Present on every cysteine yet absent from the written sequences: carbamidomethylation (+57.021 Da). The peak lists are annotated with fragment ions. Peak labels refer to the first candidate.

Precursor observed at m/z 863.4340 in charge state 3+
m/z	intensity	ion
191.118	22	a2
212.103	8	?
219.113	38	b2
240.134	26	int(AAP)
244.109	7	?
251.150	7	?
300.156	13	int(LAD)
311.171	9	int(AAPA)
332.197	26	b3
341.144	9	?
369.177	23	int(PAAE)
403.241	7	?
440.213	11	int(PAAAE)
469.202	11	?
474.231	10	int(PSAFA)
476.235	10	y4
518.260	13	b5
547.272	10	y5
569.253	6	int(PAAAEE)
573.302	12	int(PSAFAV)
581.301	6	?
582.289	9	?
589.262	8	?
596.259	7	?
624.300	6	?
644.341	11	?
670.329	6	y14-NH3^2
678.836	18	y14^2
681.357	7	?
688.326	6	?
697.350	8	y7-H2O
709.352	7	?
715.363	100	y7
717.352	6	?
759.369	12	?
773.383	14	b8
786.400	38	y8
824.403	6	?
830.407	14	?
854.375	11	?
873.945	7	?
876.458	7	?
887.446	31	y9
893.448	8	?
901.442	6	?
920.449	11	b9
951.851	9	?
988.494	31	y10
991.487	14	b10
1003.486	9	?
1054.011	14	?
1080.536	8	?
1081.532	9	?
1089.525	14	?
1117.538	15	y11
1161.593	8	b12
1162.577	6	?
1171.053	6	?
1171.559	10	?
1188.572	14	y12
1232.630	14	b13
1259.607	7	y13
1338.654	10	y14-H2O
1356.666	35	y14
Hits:
1. AFLADPSAFAVAAPAAETTAPAAAEEK [99%]
Modified residues: none; Elemental formula: C116H178N28O39; Calculated mass: 2587.2806 Da; Error: -0.2 ppm; Matched intensity: 68%; Bonds covered: 17 of 26; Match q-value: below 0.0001; From protein: 60S acidic ribosomal protein P0 (NEMVEDRAFT_v1g237425, A7SQ36); Residues: 267-293; Species: Nematostella vectensis; Neutral mass: 2587.280 Da; Residues the ladder does not order: A1-F2, A4-D5, P6-A8, V11-A12, P21-A22, A24-K27

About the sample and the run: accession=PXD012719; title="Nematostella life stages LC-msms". Sample origin: Nematostella vectensis. The enzyme used for digestion was trypsin. Instrument = Q Exactive; fragmentation = HCD.